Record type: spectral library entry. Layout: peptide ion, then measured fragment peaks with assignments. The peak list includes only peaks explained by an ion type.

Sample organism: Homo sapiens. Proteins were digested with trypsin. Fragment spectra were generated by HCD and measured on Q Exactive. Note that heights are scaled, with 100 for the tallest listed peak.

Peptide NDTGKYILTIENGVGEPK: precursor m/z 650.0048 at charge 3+
BEGIN PEAKS
[102.055,12%] (imm E)
[129.102,42%] (y1-18)
[130.086,9%] (y1-17)
[136.075,20%] (imm Y)
[147.113,19%] (y1)
[187.144,35%] (int. LT-28)
[197.128,9%] (int. LT-18)
[202.082,14%] (a2)
[215.139,23%] (int. LT)
[217.082,7%] (int. DT)
[226.155,16%] (y2-18)
[230.077,30%] (b2)
[243.133,11%] (int. IE)
[244.165,100%] (y2)
[355.197,9%] (y3-18)
[430.229,43%] (y4)
[450.235,7%] (int. TGKY)
[494.758,16%] (b9-18^2+)
[516.241,8%] (b5)
[586.318,35%] (y6)
[661.291,7%] (b6-18)
[679.302,29%] (b6)
[683.337,9%] (y7-17)
[700.361,68%] (y7)
[775.358,10%] (b7-17)
[792.386,52%] (b7)
[809.450,8%] (y15^2+)
[811.389,21%] (y8-18)
[812.381,20%] (y8-17)
[829.403,95%] (y8)
[905.473,24%] (b8)
[942.487,37%] (y9)
[988.507,35%] (b9-18)
[1006.517,33%] (b9)
[1026.510,9%] (y10-17)
[1043.534,40%] (y10)
[1156.623,9%] (y11)
END PEAKS
Posterior probability: 0.99

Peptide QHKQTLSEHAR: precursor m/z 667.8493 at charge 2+
BEGIN PEAKS
[175.118,9%] (y1)
[248.114,44%] (b2-18)
[249.098,53%] (b2-17)
[257.162,4%] (int. KQ)
[266.124,7%] (b2)
[376.209,6%] (b3-18)
[377.191,17%] (b3-17)
[383.215,8%] (y3)
[505.250,9%] (b4-17)
[512.254,4%] (y4)
[535.290,5%] (y9^2+)
[599.287,24%] (y5)
[603.816,5%] (y10^2+)
[658.841,84%] (precursor-18^2+)
[659.338,100%] (precursor-17^2+)
[712.373,22%] (y6)
[813.417,48%] (y7)
[923.468,10%] (y8-18)
[924.451,8%] (y8-17)
[941.476,75%] (y8)
[1069.571,71%] (y9)
END PEAKS
Posterior probability: 0.99

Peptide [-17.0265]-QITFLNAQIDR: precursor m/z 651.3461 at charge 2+
BEGIN PEAKS
[112.087,30%] (imm R-17)
[120.081,100%] (imm F)
[175.119,37%] (y1)
[197.128,23%] (a2)
[308.160,14%] (b3-18)
[326.170,27%] (b3)
[403.229,12%] (y3)
[445.243,10%] (a4)
[455.227,22%] (b4-18)
[473.238,12%] (b4)
[531.285,10%] (y4)
[602.324,29%] (y5)
[699.338,11%] (y6-17)
[716.367,87%] (y6)
[829.454,49%] (y7)
[976.517,12%] (y8)
END PEAKS
Posterior probability: 0.99

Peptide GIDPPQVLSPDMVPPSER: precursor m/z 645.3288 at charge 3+
BEGIN PEAKS
[101.071,2%] (imm Q)
[104.053,8%] (imm M)
[143.118,13%] (a2)
[171.113,7%] (b2)
[175.119,7%] (y1)
[185.092,3%] (int. SP)
[201.123,3%] (int. LS)
[213.087,8%] (int. DP)
[226.118,2%] (int. PQ)
[244.626,3%] (y4^2+)
[286.139,5%] (b3)
[293.153,32%] (y5^2+)
[300.119,3%] (int. SPD)
[323.171,4%] (int. PPQ)
[325.187,3%] (int. PQV)
[344.127,5%] (int. PDM)
[422.239,7%] (int. PPQV)
[431.159,2%] (int. SPDM)
[438.197,2%] (int. DPPQ)
[443.194,3%] (int. PDMV)
[488.246,18%] (y4)
[535.323,6%] (int. PPQVL)
[567.288,3%] (y5-18)
[568.270,5%] (y5-17)
[585.298,100%] (y5)
[608.302,3%] (b6)
[622.355,6%] (int. PPQVLS)
[684.365,8%] (y6)
[707.370,8%] (b7)
[815.406,5%] (y7)
[820.455,9%] (b8)
[824.919,6%] (y15^2+)
[907.487,9%] (b9)
[930.437,5%] (y8)
[1027.484,9%] (y9)
[1114.517,6%] (y10)
[1119.565,8%] (b11)
[1250.608,8%] (b12)
END PEAKS
Posterior probability: 0.99

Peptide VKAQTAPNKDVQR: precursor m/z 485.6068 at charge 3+
BEGIN PEAKS
[101.071,3%] (imm Q)
[175.119,16%] (y1)
[200.103,24%] (int. AQ)
[212.102,9%] (int. PN)
[228.134,9%] (int. VQ)
[228.170,14%] (b2)
[230.113,3%] (int. QT)
[283.140,14%] (int. APN)
[299.207,3%] (b3)
[301.150,15%] (int. AQT)
[303.177,6%] (y2)
[340.198,4%] (int. PNK)
[372.188,3%] (int. AQTA)
[380.208,3%] (y6^2+)
[402.245,32%] (y3)
[420.221,8%] (y7-17^2+)
[428.734,41%] (y7^2+)
[452.583,30%] (y12^3+)
[464.253,17%] (y8^2+)
[479.933,3%] (precursor-17^3+)
[514.777,14%] (y9^2+)
[517.271,43%] (y4)
[569.800,9%] (y10-18^2+)
[570.294,22%] (y10-17^2+)
[578.805,10%] (y10^2+)
[581.342,3%] (b6-18)
[599.347,9%] (b6)
[605.320,10%] (y11-18^2+)
[605.812,14%] (y11-17^2+)
[614.323,100%] (y11^2+)
[645.365,17%] (y5)
[669.861,4%] (y12-17^2+)
[678.371,29%] (y12^2+)
[759.408,15%] (y6)
[839.433,10%] (y7-17)
[856.460,93%] (y7)
[927.497,17%] (y8)
[1028.545,35%] (y9)
END PEAKS
Posterior probability: 0.99

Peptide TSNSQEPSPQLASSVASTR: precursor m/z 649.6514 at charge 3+
BEGIN PEAKS
[101.071,6%] (imm Q)
[102.055,5%] (imm E)
[143.118,39%] (int. VA-28)
[158.092,9%] (y1-17)
[171.113,16%] (int. VA)
[175.119,12%] (y1)
[185.092,5%] (int. PS)
[189.087,7%] (b2)
[198.123,5%] (int. PQ-28)
[202.082,5%] (int. SN)
[226.118,44%] (int. PQ)
[313.150,5%] (int. SPQ)
[339.202,10%] (int. PQL)
[363.198,12%] (y3)
[390.160,6%] (b4)
[410.202,14%] (int. PSPQ)
[410.238,5%] (int. PQLA)
[434.235,39%] (y4)
[518.219,9%] (b5)
[523.287,7%] (int. PSPQL)
[533.303,22%] (y5)
[550.292,10%] (y11-17^2+)
[558.802,24%] (y11^2+)
[594.323,5%] (int. PSPQLA)
[620.335,37%] (y6)
[629.251,9%] (b6-18)
[630.237,7%] (b6-17)
[647.261,19%] (b6)
[707.366,100%] (y7)
[760.393,7%] (y8-18)
[778.403,95%] (y8)
[813.335,10%] (b8-18)
[814.320,7%] (b8-17)
[831.346,16%] (b8)
[891.487,56%] (y9)
[1019.544,9%] (y10)
[1039.433,7%] (b10-17)
[1056.457,19%] (b10)
[1116.599,10%] (y11)
END PEAKS
Posterior probability: 0.99